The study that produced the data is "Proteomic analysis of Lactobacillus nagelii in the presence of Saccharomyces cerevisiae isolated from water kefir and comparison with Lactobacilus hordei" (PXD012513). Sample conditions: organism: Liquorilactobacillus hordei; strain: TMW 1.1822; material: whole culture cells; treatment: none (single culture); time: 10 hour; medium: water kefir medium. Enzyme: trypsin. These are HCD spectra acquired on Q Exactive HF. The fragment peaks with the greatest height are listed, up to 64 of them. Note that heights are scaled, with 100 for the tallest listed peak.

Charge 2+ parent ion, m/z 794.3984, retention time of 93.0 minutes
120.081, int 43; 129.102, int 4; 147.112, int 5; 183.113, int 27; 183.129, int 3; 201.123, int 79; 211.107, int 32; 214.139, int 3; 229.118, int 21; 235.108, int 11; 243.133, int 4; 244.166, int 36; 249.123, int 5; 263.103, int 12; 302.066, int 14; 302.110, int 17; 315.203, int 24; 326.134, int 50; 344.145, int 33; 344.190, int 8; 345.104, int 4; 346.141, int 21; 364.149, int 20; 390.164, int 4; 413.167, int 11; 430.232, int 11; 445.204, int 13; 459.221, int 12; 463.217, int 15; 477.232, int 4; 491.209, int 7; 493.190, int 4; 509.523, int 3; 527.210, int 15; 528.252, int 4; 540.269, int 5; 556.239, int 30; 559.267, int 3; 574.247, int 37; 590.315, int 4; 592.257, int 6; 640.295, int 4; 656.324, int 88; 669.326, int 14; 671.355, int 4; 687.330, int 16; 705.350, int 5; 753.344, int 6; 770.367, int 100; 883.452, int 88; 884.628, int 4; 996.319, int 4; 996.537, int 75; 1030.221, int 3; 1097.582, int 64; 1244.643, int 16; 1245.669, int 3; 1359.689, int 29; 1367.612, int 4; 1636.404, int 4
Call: EVDFTLLNPEDAPK (very strong)
PTMs: none | Elemental formula: C71H110N16O25 | Monoisotopic mass: 1586.7828 Da | Matched intensity: 82% | Backbone bonds with an ion: 12 of 13 | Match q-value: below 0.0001 | From protein: Ribonuclease R (rnr, A0A3S6QMY6) | Position in protein: 714-727 | Observed mass: 1586.782 Da
Assignments: {"imm. F": 120.081, "y1-H2O": 129.102, "y1": 147.112, "a2": 201.123, "b2-H2O": 211.107, "b2": 229.118, "internal DF-CO": 235.108, "y2": 244.166, "internal FT": 249.123, "internal DF": 263.103, "y3": 315.203, "b3-H2O": 326.134, "b3": 344.145, "internal DFT-H2O": 346.141, "internal DFT": 364.149, "internal PEDA": 413.167, "y4": 430.232, "a4": 463.217, "internal DFTL": 477.232, "b4": 491.209, "y5": 559.267, "b5-H2O": 574.247, "b5": 592.257, "y6": 656.324, "b6-H2O": 687.330, "b6": 705.350, "y7-NH3": 753.344, "y7": 770.367, "y8": 883.452, "y9": 996.537, "y10": 1097.582, "y11": 1244.643, "y12": 1359.689}